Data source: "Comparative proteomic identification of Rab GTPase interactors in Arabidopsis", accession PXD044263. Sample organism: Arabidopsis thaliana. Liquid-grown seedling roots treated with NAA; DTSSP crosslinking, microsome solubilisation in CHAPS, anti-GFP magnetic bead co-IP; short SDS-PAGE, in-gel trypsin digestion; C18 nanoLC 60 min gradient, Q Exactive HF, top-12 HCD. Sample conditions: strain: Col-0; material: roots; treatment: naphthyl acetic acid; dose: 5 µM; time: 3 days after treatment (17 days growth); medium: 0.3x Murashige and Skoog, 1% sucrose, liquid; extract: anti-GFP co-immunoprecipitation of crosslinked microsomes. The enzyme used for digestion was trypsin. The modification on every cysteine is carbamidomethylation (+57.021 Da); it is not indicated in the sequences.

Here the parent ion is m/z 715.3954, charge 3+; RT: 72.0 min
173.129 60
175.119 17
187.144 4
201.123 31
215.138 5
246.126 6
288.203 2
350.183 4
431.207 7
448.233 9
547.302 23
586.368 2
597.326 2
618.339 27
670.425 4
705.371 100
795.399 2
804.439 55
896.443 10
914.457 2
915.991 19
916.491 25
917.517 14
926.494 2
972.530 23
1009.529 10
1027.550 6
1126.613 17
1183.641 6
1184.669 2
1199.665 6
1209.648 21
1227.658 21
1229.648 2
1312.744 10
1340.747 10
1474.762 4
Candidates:
- SLLTVRPETETLVSAVCIR (0.99)
Modifications: only the fixed ones; Monoisotopic mass: 2143.1671 Da; Precursor mass error: -1.3 ppm; Matched intensity: 90%; Cleavages seen: 12 of 18; Neutral mass: 2143.164 Da
Peak annotations: a2 = 173.13 | y1 = 175.12 | int. LT-CO = 187.14 | b2 = 201.12 | int. LT = 215.14 | y2 = 288.20 | y3-NH3 = 431.21 | y3 = 448.23 | y4 = 547.30 | y5 = 618.34 | b6 = 670.43 | y6 = 705.37 | y7 = 804.44 | y16++ = 915.99 | y16++ 13C = 916.49 | y8 = 917.52 | y17++ = 972.53 | b10 = 1126.61 | a11 = 1199.67 | b11-H2O = 1209.65 | b11 = 1227.66 | a12 = 1312.74 | b12 = 1340.75 | y13 = 1474.76